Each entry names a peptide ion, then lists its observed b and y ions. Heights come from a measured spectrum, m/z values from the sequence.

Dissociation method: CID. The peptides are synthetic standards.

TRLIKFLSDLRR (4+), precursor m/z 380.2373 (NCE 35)
148.773 [1] <y3+++>; 166.114 [5] <y2++>; 175.119 [73] <y1>; 186.124 [1] <b3++>; 187.115 [1] <y4+++>; 204.811 [1] <b5+++>;
216.126 [1] <y5+++>; 222.656 [894] <y3++>; 258.156 [8] <b2>; 280.169 [3] <y4++>; 302.843 [24] <y7+++>; 306.713 [3] <b5++>;
320.539 [1] <b8+++>; 323.685 [28] <y5++>; 331.220 [4] <y2>; 345.542 [5] <y8+++>; 371.240 [36] <b3>; 380.227 [1] <y6++>;
380.247 [1] <b6++>; 383.236 [1] <y9+++>; 396.576 [1] <b10+++>; 420.931 [2] <y10+++>; 436.789 [13] <b7++>; 444.304 [5] <y3>;
448.610 [9] <b11+++>; 453.761 [102] <y7++>; 480.305 [5] <b8++>; 484.324 [80] <b4>; 517.809 [18] <y8++>; 537.819 [1000] <b9++>;
559.331 [1] <y4>; 574.351 [3] <y9++>; 594.361 [1] <b10++>; 612.419 [30] <b5>; 646.363 [1] <y5>; 708.944 [1] <y11++>;
759.447 [4] <y6>; 759.488 [4] <b6>; 872.572 [1] <b7>; 959.604 [1] <b8>

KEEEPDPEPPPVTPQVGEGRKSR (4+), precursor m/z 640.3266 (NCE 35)
201.794 [1] <y5+++>; 258.145 [1] <b2>; 262.151 [1] <y2>; 302.188 [3] <y5++>; 307.145 [1] <b5++>; 364.659 [3] <b6++>;
366.709 [1] <y6++>; 371.876 [3] <y10+++>; 387.187 [7] <b3>; 390.246 [1] <y3>; 395.220 [1] <y7++>; 405.558 [3] <y11+++>;
413.185 [31] <b7++>; 438.581 [1] <y12+++>; 444.754 [1] <y8++>; 470.932 [38] <y13+++>; 477.706 [87] <b8++>; 516.230 [37] <b4>;
526.233 [62] <b9++>; 546.347 [1] <y4>; 557.310 [13] <y10++>; 574.759 [38] <b10++>; 578.648 [23] <y16+++>; 603.369 [4] <y5>;
607.834 [17] <y11++>; 610.999 [195] <y17+++>; 613.283 [15] <b5>; 623.285 [9] <b11++>; 649.341 [2] <y18+++>; 657.368 [11] <y12++>;
672.820 [4] <b12++>; 681.692 [15] <y19+++>; 705.894 [179] <y13++>; 723.343 [9] <b13++>; 723.687 [9] <b20+++>; 724.706 [11] <y20+++>;
728.310 [205] <b6>; 732.411 [2] <y6>; 754.421 [301] <y14++>; 767.721 [7] <y21+++>; 771.870 [3] <b14++>; 795.396 [3] <b22+++>;
802.947 [737] <y15++>; 810.735 [16] <y22+++>; 825.362 [19] <b7>; 867.468 [58] <y16++>; 885.433 [1] <b16++>; 888.501 [1] <y8>;
913.944 [1] <b17++>; 915.995 [11] <y17++>; 954.405 [1000] <b8>; 973.508 [1] <y18++>; 978.465 [1] <b18++>; 1016.560 [1] <y9>;
1022.035 [1] <y19++>; 1051.458 [17] <b9>; 1086.556 [1] <y20++>; 1148.511 [1] <b10>; 1149.074 [1] <b21++>; 1215.598 [1] <y22++>;
1344.632 [1] <b12>; 1445.679 [1] <b13>

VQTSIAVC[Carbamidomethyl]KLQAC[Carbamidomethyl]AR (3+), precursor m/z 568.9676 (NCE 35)
175.119 [9] <y1>; 228.134 [94] <b2>; 246.156 [3] <y2>; 303.145 [7] <y5++>; 329.182 [25] <b3>; 359.687 [10] <y6++>;
406.187 [17] <y3>; 416.214 [14] <b4>; 423.734 [31] <y7++>; 477.224 [44] <y4>; 494.268 [26] <b9++>; 503.750 [23] <y8++>;
529.298 [52] <b5>; 550.810 [68] <b10++>; 553.284 [93] <y9++>; 588.802 [123] <y10++>; 600.335 [5] <b6>; 605.282 [49] <y5>;
614.840 [16] <b11++>; 645.344 [58] <y11++>; 650.358 [6] <b12++>; 688.860 [159] <y12++>; 718.366 [9] <y6>; 730.373 [69] <b13++>;
739.384 [1000] <y13++>; 803.414 [22] <y14++>; 859.434 [3] <b8>; 987.529 [4] <b9>; 1100.613 [4] <b10>; 1105.561 [1] <y9>

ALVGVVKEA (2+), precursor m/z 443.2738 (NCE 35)
185.128 [439] <b2>; 219.098 [147] <y2>; 223.634 [2] <y4++>; 273.168 [4] <y5++>; 284.197 [317] <b3>; 301.679 [1] <y6++>;
334.229 [26] <b7++>; 341.218 [236] <b4>; 347.193 [204] <y3>; 351.213 [595] <y7++>; 398.750 [299] <b8++>; 407.755 [33] <y8++>;
446.261 [16] <y4>; 539.355 [290] <b6>; 545.329 [163] <y5>; 602.351 [1000] <y6>; 667.450 [345] <b7>; 701.419 [818] <y7>;
796.493 [258] <b8>; 814.503 [10] <y8>

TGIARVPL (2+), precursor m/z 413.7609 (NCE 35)
132.102 [23] <y1>; 159.076 [94] <b2>; 229.155 [535] <y2>; 272.160 [257] <b3>; 278.184 [1] <y5++>; 328.223 [91] <y3>;
334.726 [392] <y6++>; 343.198 [64] <b4>; 348.214 [306] <b7++>; 363.237 [41] <y7++>; 484.324 [132] <y4>; 499.299 [74] <b5>;
555.361 [1000] <y5>; 598.367 [604] <b6>; 668.445 [216] <y6>; 695.420 [88] <b7>; 725.467 [50] <y7>

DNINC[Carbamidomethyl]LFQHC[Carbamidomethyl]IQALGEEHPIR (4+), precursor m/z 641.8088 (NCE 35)
193.132 [2] <y3++>; 230.077 [653] <b2>; 261.661 [81] <y4++>; 288.203 [24] <y2>; 317.507 [37] <y8+++>; 326.182 [239] <y5++>;
341.186 [16] <y9+++>; 343.161 [336] <b3>; 385.256 [229] <y3>; 419.214 [256] <y7++>; 421.567 [39] <y11+++>; 457.204 [134] <b4>;
474.910 [20] <y12+++>; 475.756 [245] <y8++>; 511.275 [458] <y9++>; 520.596 [530] <y13+++>; 522.315 [86] <y4>; 563.283 [259] <y14+++>;
571.756 [147] <b9++>; 575.304 [771] <y10++>; 617.235 [311] <b5>; 631.846 [214] <y11++>; 650.000 [312] <y16+++>; 703.344 [1000] <y17+++>;
708.313 [123] <b11++>; 711.862 [122] <y12++>; 727.326 [101] <b18+++>; 730.319 [228] <b6>; 759.677 [53] <b19+++>; 772.343 [180] <b12++>;
779.053 [19] <y19+++>; 797.372 [56] <b20+++>; 807.861 [137] <b13++>; 837.421 [252] <y7>; 844.420 [47] <y14++>; 864.403 [80] <b14++>;
877.387 [88] <b7>; 892.914 [58] <b15++>; 917.954 [49] <y15++>; 950.505 [60] <y8>; 957.435 [29] <b16++>; 1005.446 [29] <b8>;
1021.543 [49] <y9>; 1021.957 [49] <b17++>; 1054.512 [18] <y17++>; 1090.486 [7] <b18++>; 1111.533 [20] <y18++>; 1139.012 [10] <b19++>;
1149.601 [18] <y10>; 1168.075 [6] <y19++>; 1195.554 [8] <b20++>; 1225.097 [2] <y20++>; 1262.685 [1] <y11>; 1415.620 [6] <b11>

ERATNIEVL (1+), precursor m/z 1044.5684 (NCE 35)
357.188 [40] <b3>; 458.236 [22] <b4>; 572.279 [69] <b5>; 587.340 [9] <y5>; 685.363 [135] <b6>; 759.425 [5] <y7>;
814.405 [960] <b7>; 913.474 [494] <b8>; 915.526 [1000] <y8>

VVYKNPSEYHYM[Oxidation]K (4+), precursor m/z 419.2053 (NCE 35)
147.113 [1] <y1>; 199.144 [48] <b2>; 229.109 [1] <y3++>; 245.655 [1] <b4++>; 253.116 [1] <y5+++>; 294.148 [5] <y2>;
296.130 [1] <y6+++>; 297.639 [1] <y4++>; 302.676 [1] <b5++>; 351.203 [1] <b6++>; 357.492 [39] <y8+++>; 379.171 [16] <y5++>;
395.506 [9] <y9+++>; 406.536 [8] <b10+++>; 438.205 [7] <y10+++>; 443.692 [5] <y6++>; 457.212 [4] <y3>; 459.240 [2] <b8++>;
487.208 [51] <y7++>; 490.302 [4] <b4>; 492.559 [1000] <y11+++>; 509.903 [4] <b12+++>; 525.582 [172] <y12+++>; 535.734 [20] <y8++>;
592.756 [35] <y9++>; 594.270 [7] <y4>; 604.345 [6] <b5>; 656.803 [7] <y10++>; 701.398 [1] <b6>; 738.335 [1] <y11++>;
757.334 [1] <y5>; 764.350 [1] <b12++>; 886.376 [1] <y6>